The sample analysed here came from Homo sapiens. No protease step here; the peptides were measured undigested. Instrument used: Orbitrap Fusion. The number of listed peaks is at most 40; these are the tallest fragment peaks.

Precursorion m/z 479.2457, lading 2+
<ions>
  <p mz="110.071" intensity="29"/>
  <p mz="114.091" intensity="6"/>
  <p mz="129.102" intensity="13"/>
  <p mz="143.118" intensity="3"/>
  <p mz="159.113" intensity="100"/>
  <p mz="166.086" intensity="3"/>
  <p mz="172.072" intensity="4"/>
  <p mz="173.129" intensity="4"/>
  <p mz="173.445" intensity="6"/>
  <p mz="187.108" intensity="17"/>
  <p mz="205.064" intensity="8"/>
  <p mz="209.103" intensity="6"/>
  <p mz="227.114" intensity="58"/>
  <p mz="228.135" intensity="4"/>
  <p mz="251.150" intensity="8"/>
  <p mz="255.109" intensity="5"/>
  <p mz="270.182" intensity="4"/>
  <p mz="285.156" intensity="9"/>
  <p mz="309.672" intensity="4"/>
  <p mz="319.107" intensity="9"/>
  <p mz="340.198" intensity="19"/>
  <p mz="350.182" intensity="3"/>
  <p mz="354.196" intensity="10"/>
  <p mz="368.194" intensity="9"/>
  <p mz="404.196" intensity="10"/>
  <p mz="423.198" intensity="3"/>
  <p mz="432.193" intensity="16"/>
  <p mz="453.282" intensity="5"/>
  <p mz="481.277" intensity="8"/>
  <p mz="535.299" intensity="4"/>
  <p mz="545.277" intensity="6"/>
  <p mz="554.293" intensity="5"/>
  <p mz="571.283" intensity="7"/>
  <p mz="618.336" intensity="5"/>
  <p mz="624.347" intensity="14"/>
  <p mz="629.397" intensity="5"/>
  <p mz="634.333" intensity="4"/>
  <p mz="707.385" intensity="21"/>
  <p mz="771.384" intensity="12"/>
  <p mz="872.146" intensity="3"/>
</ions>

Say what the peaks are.
* 110.071 = immonium H
* 159.113 = a2
* 172.072 = internal GN
* 187.108 = b2
* 205.064 = internal M(+15.99)G
* 209.103 = y2-H2O
* 227.114 = y2
* 228.135 = internal NI
* 251.150 = internal IH
* 285.156 = internal GNI
* 319.107 = internal M(+15.99)GN
* 340.198 = y3
* 432.193 = internal M(+15.99)GNI
* 453.282 = y4
* 554.293 = b6-CH4SO
* 624.347 = y6
* 707.385 = y7-CH4SO
* 771.384 = y7

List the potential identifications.
SVM(+15.99)GNIIHA
Estimated probability: 99%

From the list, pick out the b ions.
b2.

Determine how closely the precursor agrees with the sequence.
Theoretical m/z 479.2448; mass error +2.0 ppm.

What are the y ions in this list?
y2, y3, y4, y6 and y7.